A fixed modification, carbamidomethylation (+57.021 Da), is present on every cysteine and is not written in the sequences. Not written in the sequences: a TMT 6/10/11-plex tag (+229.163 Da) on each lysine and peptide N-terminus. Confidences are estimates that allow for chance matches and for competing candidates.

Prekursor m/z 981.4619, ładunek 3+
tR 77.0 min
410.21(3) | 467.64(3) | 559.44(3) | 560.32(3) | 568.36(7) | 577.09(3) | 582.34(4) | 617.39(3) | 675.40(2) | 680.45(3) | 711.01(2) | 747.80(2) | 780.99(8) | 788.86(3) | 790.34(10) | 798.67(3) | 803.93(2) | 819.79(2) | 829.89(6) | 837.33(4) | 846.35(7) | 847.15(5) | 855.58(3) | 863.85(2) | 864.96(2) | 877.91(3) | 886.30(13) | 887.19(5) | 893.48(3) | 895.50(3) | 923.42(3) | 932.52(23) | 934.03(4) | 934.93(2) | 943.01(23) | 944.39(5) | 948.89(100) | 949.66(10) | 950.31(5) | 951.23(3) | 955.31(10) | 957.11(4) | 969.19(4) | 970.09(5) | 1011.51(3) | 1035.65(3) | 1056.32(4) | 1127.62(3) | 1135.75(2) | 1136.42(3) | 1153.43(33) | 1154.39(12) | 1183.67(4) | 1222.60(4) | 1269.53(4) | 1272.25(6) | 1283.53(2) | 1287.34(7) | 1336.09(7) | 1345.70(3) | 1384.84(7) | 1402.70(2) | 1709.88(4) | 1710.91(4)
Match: KYS[Phospho]NSDNVETIPNSGHMEEPR - more likely than not or KYSNS[Phospho]DNVETIPNSGHMEEPR - less likely
The peaks do not settle the modification site.
Protein: Metabotropic glycine receptor (Gpr158, Q8C419); Residues: 942-962; Protein's organism: Mus musculus; Measured neutral mass: 2941.364 Da
Ions assigned, assuming the first:
410.21(3) [b(3)-H3PO4²⁺] | 467.64(3) [?] | 559.44(3) [a(1)] | 560.32(3) [?] | 568.36(7) [?] | 577.09(3) [?] | 582.34(4) [?] | 617.39(3) [b(6)²⁺] | 675.40(2) [?] | 680.45(3) [?] | 711.01(2) [?] | 747.80(2) [?] | 780.99(8) [?] | 788.86(3) [?] | 790.34(10) [b(10)-H3PO4²⁺ or y(14)-NH3²⁺] | 798.67(3) [?] | 803.93(2) [?] | 819.79(2) [?] | 829.89(6) [?] | 837.33(4) [y(7)-H2O] | 846.35(7) [?] | 847.15(5) [?] | 855.58(3) [?] | 863.85(2) [?] | 864.96(2) [?] | 877.91(3) [?] | 886.30(13) [b(11)-H2O²⁺] | 887.19(5) [?] | 893.48(3) [?] | 895.50(3) [?] | 923.42(3) [?] | 932.52(23) [?] | 934.03(4) [?] | 934.93(2) [?] | 943.01(23) [?] | 944.39(5) [?] | 948.89(100) [precursor-H3PO4³⁺] | 949.66(10) [?] | 950.31(5) [?] | 951.23(3) [?] | 955.31(10) [?] | 957.11(4) [?] | 969.19(4) [?] | 970.09(5) [?] | 1011.51(3) [?] | 1035.65(3) [?] | 1056.32(4) [y(9)] | 1127.62(3) [?] | 1135.75(2) [b(6)-H3PO4] | 1136.42(3) [?] | 1153.43(33) [y(10)] | 1154.39(12) [y(10) M+1] | 1183.67(4) [?] | 1222.60(4) [b(18)-H3PO4²⁺] | 1269.53(4) [?] | 1272.25(6) [?] | 1283.53(2) [?] | 1287.34(7) [b(19)-H3PO4²⁺] | 1336.09(7) [?] | 1345.70(3) [?] | 1384.84(7) [b(20)²⁺] | 1402.70(2) [?] | 1709.88(4) [y(15)] | 1710.91(4) [y(15) M+1]

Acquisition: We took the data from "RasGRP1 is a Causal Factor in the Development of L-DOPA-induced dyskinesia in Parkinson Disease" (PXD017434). Species of origin: Mus musculus. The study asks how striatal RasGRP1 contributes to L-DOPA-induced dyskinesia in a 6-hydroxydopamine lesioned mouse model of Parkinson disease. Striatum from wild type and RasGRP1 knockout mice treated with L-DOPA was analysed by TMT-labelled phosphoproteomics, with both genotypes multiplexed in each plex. Experimental condition: material: striatum; treatment: L-DOPA; extract: phosphopeptide enrichment (Fe-NTA). Protein cleavage by trypsin. Fragmentation was carried out by CID, with Orbitrap Fusion as the instrument. Fragment m/z values are accurate only to about 0.5.